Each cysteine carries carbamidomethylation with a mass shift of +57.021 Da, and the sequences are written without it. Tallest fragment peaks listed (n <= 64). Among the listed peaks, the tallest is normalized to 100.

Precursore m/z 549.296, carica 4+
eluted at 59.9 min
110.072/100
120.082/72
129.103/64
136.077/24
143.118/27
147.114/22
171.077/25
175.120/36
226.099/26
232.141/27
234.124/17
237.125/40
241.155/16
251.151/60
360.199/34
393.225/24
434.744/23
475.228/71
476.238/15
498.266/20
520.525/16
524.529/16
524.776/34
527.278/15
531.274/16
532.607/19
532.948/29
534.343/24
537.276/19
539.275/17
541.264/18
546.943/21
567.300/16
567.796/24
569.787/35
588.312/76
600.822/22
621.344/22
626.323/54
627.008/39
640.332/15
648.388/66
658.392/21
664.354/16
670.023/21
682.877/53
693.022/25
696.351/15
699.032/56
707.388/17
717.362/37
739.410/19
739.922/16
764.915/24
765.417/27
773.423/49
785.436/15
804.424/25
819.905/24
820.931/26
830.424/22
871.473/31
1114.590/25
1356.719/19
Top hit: IHNTTVDNSRLILEIDNAR (prob. 99%)
Formula: C92H156N30O32
From protein: Keratin, type I cytoskeletal 19-like (LOC110074850, A0ABM5GRU0)
Residues: 212-230
Protein's organism: Pogona vitticeps
Residues whose order the peaks leave open: I1-H2, N3-V6, N8-R10, N17-A18
Interpreted peaks: {"y1": 175.120, "y3": 360.199, "y4": 475.228, "y5": 588.312, "y6": 717.362, "y7": 830.424, "y12²⁺": 707.388, "y13²⁺": 764.915, "b2": 251.151, "b10²⁺": 569.787, "b11²⁺": 626.323, "b12²⁺": 682.877, "b13²⁺": 739.410, "H immonium": 110.072, "y13²⁺ iso1": 765.417}

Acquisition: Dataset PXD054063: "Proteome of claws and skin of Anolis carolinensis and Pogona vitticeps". Species listed for the study: Anolis carolinensis and Pogona vitticeps. Proteolysis: trypsin. Fragmentation was carried out by HCD, with Orbitrap Exploris 480 as the instrument.